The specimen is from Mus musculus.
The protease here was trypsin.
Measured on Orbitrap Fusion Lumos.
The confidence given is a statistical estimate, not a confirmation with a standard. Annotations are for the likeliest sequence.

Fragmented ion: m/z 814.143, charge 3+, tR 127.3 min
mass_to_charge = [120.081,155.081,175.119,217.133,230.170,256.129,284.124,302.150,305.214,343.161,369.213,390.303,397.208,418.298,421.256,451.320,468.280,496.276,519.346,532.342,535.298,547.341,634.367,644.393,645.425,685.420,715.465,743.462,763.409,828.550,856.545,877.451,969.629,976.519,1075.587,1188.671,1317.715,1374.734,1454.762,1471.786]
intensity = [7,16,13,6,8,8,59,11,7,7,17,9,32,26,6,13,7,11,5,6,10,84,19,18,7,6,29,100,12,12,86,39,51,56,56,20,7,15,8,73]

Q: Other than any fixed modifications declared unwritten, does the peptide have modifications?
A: Yes, it is modified: a TMTpro tag on the N-terminus.

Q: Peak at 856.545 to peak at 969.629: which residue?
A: The residue mass of leucine or isoleucine (L/I) is 113.084, which matches the gap of 113.084.

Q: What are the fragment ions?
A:
  175.119 y1+ +R
  421.256 y3+ +FV
  535.298 y4+ +N
  634.367 y5+ +V
  763.409 y6+ +E
  877.451 y7+ +N
  976.519 y8+ +V
  1075.587 y9+ +V
  1188.671 y10+ +I
  1317.715 y11+ +E
  1374.734 y12+ +G
  1471.786 y13+ +P
  418.298 b1+ +[TMTpro]-L
  547.341 b2+ +E
  644.393 b3+ +P
  743.462 b4+ +V
  856.545 b5+ +L
  969.629 b6+ +L
  1454.762 y13-NH3+
  390.303 a1+
  519.346 a2+
  715.465 a4+
  828.550 a5+
  155.081 PG internal
  284.124 PGE internal
  343.161 VNE internal
  397.208 LPGE internal
  496.276 PGEIV internal
  120.081 imm F
  305.214 intact tag

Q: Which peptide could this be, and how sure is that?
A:
  [TMTpro]-LEPVLLPGEIVVNEVNFVR (99%)

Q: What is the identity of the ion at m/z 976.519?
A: m/z: 976.519 | Ion: y8+ | Description: the last 8 residues (VNEVNFVR), charge 1+

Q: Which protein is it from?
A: Myotubularin-related protein 10 (Mtmr10, Q7TPM9), residues 34 to 52.

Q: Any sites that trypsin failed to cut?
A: Zero.